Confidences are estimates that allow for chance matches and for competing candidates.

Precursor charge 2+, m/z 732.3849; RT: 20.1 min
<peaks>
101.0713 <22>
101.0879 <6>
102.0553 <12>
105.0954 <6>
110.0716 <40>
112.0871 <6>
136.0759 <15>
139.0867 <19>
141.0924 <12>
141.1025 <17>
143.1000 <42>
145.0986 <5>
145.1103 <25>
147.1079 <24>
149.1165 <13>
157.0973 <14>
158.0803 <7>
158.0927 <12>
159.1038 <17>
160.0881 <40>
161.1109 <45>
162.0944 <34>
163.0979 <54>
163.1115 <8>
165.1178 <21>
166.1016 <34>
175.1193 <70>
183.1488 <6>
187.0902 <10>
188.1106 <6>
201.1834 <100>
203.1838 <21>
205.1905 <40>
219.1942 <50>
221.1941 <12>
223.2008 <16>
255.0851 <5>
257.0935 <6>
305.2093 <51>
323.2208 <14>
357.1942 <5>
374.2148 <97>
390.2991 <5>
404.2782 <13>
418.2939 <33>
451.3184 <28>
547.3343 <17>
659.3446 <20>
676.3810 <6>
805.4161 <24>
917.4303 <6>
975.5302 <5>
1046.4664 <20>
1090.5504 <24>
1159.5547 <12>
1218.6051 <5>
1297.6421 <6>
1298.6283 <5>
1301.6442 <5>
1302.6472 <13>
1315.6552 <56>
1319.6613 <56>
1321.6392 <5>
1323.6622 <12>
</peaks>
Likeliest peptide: [iTRAQ8plex]-IEEELGDQAR (confident, 99%)
Modified residues: an iTRAQ 8-plex tag on the N-terminus | Formula: C54[13C]7H102N17[15N]O23 | Calculated mass: 1462.7570 Da | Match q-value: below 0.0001 | Neutral mass: 1462.755 Da | Order taken from the database: L5-G6
Ions assigned: 374.2148 y3; 175.1193 y1; 305.2093 intact tag; 418.2939 b1; 805.4161 b4; 1090.5504 b7; 101.0713 imm Q; 1046.4664 y9; 659.3446 y6; 547.3343 b2; 102.0553 imm E; 158.0927 y1-NH3; 676.3810 b3; 917.4303 y8; 112.0871 imm R-NH3; 390.2991 a1; 1218.6051 b8; 357.1942 y3-NH3; 975.5302 b6

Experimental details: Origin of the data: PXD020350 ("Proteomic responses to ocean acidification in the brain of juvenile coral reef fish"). The sample analysed here came from Acanthochromis polyacanthus. Protease: trypsin. Analysis was carried out on Q Exactive HF.